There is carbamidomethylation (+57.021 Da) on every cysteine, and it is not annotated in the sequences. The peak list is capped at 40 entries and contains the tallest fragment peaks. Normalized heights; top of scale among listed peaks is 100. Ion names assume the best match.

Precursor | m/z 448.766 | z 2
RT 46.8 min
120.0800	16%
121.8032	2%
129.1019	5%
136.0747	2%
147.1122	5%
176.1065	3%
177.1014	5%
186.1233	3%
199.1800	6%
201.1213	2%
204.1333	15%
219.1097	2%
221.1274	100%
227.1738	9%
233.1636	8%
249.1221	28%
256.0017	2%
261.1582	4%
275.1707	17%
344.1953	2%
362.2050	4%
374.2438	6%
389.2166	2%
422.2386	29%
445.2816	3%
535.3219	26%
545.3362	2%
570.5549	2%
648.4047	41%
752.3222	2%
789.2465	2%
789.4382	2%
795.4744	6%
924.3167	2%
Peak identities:
221.1274 a2+
648.4047 y6+
422.2386 y4+
249.1221 b2+
535.3219 y5+
275.1707 y3+
120.0800 imm. F
204.1333 y2+
227.1738 internal-II
233.1636 internal-FI-CO
374.2438 internal-FII
199.1800 internal-II-CO
795.4744 y7+
129.1019 y1-H2O+
147.1122 y1+
261.1582 internal-FI
362.2050 b3+
186.1233 y2-H2O+
445.2816 internal-IIFA
389.2166 internal-IFAG
344.1953 b3-H2O+
219.1097 internal-FA
Peptide: TFIIFAGK, probability 0.99
Modifications: none; Formula: C45H69N9O10; Cleavages seen: 7 of 7; Protein's organism: Caenorhabditis elegans

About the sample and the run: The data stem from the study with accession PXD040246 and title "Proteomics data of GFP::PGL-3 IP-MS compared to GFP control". Material from Caenorhabditis elegans was analysed. Recorded for this sample: material: embryos; treatment: heat stress (26 °C); extract: GFP-Trap immunoprecipitation. Peptides were generated by digestion with trypsin. The spectra come from Orbitrap Exploris 480, and fragmentation was by HCD.